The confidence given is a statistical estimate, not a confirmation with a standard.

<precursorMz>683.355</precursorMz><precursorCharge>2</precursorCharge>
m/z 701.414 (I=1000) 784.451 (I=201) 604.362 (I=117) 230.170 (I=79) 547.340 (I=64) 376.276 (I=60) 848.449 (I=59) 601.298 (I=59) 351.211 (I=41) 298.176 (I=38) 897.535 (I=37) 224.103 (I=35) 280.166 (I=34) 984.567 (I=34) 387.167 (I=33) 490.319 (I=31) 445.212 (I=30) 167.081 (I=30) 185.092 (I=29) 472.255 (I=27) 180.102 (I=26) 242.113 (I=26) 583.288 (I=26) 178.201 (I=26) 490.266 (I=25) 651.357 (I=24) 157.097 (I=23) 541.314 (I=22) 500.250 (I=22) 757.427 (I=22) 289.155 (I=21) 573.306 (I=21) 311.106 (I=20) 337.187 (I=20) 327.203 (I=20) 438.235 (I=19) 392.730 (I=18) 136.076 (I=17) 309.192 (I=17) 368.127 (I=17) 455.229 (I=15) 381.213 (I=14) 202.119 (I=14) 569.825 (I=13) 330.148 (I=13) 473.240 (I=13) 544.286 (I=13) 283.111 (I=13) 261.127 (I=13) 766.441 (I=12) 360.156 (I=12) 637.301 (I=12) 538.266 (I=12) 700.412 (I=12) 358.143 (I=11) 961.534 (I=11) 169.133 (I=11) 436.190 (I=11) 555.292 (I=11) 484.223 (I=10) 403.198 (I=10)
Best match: YGPSLM(ox)PGGNK(tmt), 99%
Modifications: oxidation on M6 and a TMT 6/10/11-plex tag on K11
Calculated monoisotopic mass: 1364.6961 Da
Cleavages seen: 7 of 10
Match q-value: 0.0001
Protein: 6-phosphogluconate dehydrogenase, decarboxylating (Pgd, Q9DCD0)
Location: 137-147
Neutral mass: 1364.695 Da
Order not shown by the fragments: Y1-S4
Annotated peaks: y5 701.414, y6-CH4SO 784.451, y4 604.362, intact tag 230.170, y3 547.340, y1 376.276, y6 848.449, b6-CH4SO 601.298, y5++ 351.211, int. PSL 298.176, y7-CH4SO 897.535, int. GPS-H2O 224.103, int. PSL-H2O 280.166, y8-CH4SO 984.567, b4-H2O 387.167, y2 490.319, int. PSLM(ox) 445.212, int. PS-H2O 167.081, int. PS 185.092, int. GPS 242.113, prec-CH4SO++ 651.357, int. PS-CO 157.097, b5-H2O 500.250, Imm-Y 136.076, int. LM(ox) 261.127, y7 961.534

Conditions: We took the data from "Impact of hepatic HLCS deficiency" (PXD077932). The analysed material came from Mus musculus. Digestion was done with trypsin. Spectra were recorded on Orbitrap Fusion Lumos using HCD fragmentation.